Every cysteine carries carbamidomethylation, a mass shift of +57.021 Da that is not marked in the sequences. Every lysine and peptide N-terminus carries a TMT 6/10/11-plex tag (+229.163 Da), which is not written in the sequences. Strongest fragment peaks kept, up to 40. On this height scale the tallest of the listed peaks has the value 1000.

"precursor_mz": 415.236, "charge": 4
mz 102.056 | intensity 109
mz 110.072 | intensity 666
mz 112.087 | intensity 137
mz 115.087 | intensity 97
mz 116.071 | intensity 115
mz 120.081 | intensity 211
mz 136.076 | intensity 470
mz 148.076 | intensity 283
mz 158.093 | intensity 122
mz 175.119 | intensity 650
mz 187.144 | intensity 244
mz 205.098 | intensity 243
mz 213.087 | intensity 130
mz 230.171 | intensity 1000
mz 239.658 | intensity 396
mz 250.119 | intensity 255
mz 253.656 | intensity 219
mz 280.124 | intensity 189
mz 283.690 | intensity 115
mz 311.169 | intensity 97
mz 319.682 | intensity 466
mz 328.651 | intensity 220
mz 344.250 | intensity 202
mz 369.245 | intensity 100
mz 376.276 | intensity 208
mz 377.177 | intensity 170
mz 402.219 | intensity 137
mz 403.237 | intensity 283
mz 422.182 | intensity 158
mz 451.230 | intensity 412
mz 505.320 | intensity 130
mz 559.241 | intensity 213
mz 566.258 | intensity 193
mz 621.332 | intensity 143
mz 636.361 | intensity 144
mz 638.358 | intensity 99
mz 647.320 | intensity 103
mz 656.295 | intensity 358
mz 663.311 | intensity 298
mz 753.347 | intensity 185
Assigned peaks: y1 +R at 175.119; y3 +FE at 451.230; y4 +D at 566.258; y5 +P at 663.311; b3 +RHD at 638.358; b3²⁺ at 319.682; b6³⁺ +KPD at 403.237; y1-NH3 at 158.093; b2-H2O at 505.320; b2-NH3²⁺ at 253.656; b3-NH3 at 621.332; b3-NH3²⁺ at 311.169; immonium E at 102.056; immonium H at 110.072; immonium R-NH3 at 112.087; immonium F at 120.081; cleaved tag at 230.171
Peptide: RHDKPDFER, 0.99
Elemental formula: C67[13C]8H118N20[15N]2O20
Monoisotopic mass: 1656.9102 Da
Explained intensity: 52%
Bonds covered: 5 of 8
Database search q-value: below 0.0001
Protein: Titin (Ttn, A2ASS6)
Location: 17124-17132
Species: Mus musculus
Measured neutral mass: 1656.915 Da
Order taken from the database: R1-D3, F7-E8

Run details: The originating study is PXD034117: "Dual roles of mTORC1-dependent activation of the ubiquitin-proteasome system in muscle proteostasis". The sample under study is from Mus musculus. Sample conditions: material: skeletal muscle. The protease here was trypsin. Instrument | Q Exactive HF.